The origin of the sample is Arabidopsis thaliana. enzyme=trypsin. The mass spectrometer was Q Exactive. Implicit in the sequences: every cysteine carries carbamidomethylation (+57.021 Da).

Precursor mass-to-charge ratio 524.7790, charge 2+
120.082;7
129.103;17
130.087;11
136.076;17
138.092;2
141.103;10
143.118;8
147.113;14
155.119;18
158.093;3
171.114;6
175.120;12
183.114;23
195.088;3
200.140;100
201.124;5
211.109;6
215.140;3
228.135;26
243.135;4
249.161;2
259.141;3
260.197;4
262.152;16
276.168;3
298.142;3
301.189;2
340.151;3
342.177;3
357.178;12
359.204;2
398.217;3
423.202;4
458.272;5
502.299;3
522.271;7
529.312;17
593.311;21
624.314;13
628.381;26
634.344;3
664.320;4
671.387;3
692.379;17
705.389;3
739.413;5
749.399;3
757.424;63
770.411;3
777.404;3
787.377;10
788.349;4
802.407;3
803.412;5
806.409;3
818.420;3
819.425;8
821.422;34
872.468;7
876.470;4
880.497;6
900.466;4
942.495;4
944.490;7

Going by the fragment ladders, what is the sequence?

The neutral mass is 1047.543 Da for the 2+ precursor at m/z 524.7790.

The y series goes from the C-terminus, and its starting value is water plus a proton (19.018):
y1 175.120: +156.102 = R
y2 276.168: +101.048 = T
y3 423.202: +147.034 = M(+15.99)
y4 522.271: +99.069 = V
y5 593.311: +71.040 = A
y6 692.379: +99.068 = V
y7 821.422: +129.043 = E
From the last y ion to the whole peptide (MH+): 227.13 = perhaps A + R, or L/I + N, or Q + V (order unknown)

b series (read from the N-terminus; start 1.007, a proton):
b2 228.135: +227.128 = perhaps A + R, or L/I + N, or Q + V (order unknown)
b3 357.178: +129.043 = E

Sequence with mass gaps: <gap 227.128>EVAVM(ox)TR.

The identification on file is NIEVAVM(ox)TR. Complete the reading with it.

227.128 = NI (calculated 227.127)
Whole peptide: calculated 1047.538 Da, measured 1047.543.

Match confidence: 99%
Ion assignments:
m/z 158.093: y1-NH3
m/z 175.120: y1
m/z 200.140: a2
m/z 211.109: b2-NH3
m/z 228.135: b2
m/z 259.141: y2-NH3
m/z 276.168: y2
m/z 340.151: b3-NH3
m/z 357.178: b3
m/z 359.204: y3-CH4SO
m/z 423.202: y3
m/z 458.272: y4-CH4SO
m/z 522.271: y4
m/z 529.312: y5-CH4SO
m/z 593.311: y5
m/z 628.381: y6-CH4SO
m/z 692.379: y6
m/z 757.424: y7-CH4SO
m/z 803.412: y7-H2O
m/z 821.422: y7